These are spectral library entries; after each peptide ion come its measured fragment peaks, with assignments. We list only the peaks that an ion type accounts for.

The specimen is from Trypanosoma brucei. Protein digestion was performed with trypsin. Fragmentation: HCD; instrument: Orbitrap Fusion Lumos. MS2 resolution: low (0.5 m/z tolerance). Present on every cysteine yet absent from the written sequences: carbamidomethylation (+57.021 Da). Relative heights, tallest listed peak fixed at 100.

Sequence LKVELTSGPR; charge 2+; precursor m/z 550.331
175.16 12 y1
225.13 21 b2-17
242.21 21 b2
255.20 7 y2-17
312.23 8 y3-17
323.25 9 b3-18
329.25 5 y3
341.26 18 b3
399.25 6 y4-17
416.24 12 y4
494.03 21 y9^2
500.23 5 y5-17
517.32 17 y5
518.40 7 y5 M+1
630.41 27 y6
631.44 9 y6 M+1
741.41 5 y7-18
759.43 57 y7
760.45 20 y7 M+1
858.53 100 y8
859.53 45 y8 M+1
Estimated confidence: very strong, 99%

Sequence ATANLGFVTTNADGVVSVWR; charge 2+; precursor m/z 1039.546
159.11 10 immonium W
173.12 17 b2
175.15 20 y1
226.17 14 b3-18
358.23 23 b4
361.23 20 y2
443.34 16 a5 or y3-17
454.25 12 b5-17
460.29 14 y3
471.36 20 b5
511.34 18 b6-17
529.36 10 y4-18
547.35 25 y4
548.34 10 y4 M+1
646.47 20 y5
657.44 11 b7-18
658.42 16 b7-17
675.44 9 b7
756.46 10 b8-18
757.48 11 b8-17
802.54 67 y7
803.51 29 y7 M+1
917.56 21 y8
918.60 11 y8 M+1
988.63 22 y9
989.59 10 y9 M+1
1102.65 25 y10
1103.66 16 y10 M+1
1203.70 41 y11
1204.67 25 y11 M+1
1304.76 100 y12
1305.73 69 y12 M+1
1403.82 63 y13
1404.82 50 y13 M+1
1550.89 31 y14
1551.91 25 y14 M+1
1607.92 75 y15
1608.90 64 y15 M+1
Estimated confidence: very strong, 99%

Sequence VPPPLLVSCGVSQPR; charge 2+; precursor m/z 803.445
158.16 11 y1-17
169.23 37 a2
175.25 37 y1
197.26 24 b2
272.22 14 y2
487.32 8 y4
643.47 16 y6
644.43 8 y6 M+1
657.17 18 y12^2
705.50 81 y13^2
754.21 53 y14^2
785.48 21 y7-18 or b8-18
786.45 26 y7-17
890.49 29 y8
891.49 11 y8 M+1
989.57 24 y9
990.63 10 y9 M+1
1102.63 18 y10
1103.66 9 y10 M+1
1215.75 8 y11
1312.78 47 y12
1313.75 25 y12 M+1
1409.83 100 y13
1410.80 62 y13 M+1
Estimated confidence: very strong, 99%

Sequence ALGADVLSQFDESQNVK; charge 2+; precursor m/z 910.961
147.10 22 y1
157.11 31 a2
185.15 37 b2
242.15 38 b3
246.22 15 y2
285.18 18 a4
313.24 18 b4
343.23 29 y3-17
360.28 19 y3
400.31 15 a5
410.22 29 b5-18
428.25 42 b5
488.33 14 y4
499.34 24 a6
509.33 15 b6-18
527.31 30 b6
575.45 31 y5
704.39 27 y6
802.36 17 y7-17
819.42 30 y7
820.41 19 y7 M+1
966.52 41 y8
967.55 16 y8 M+1
1094.54 20 y9
1181.61 100 y10
1182.61 45 y10 M+1
1294.72 70 y11
1295.74 42 y11 M+1
1393.82 17 y12
1508.88 14 y13
Estimated confidence: very strong, 99%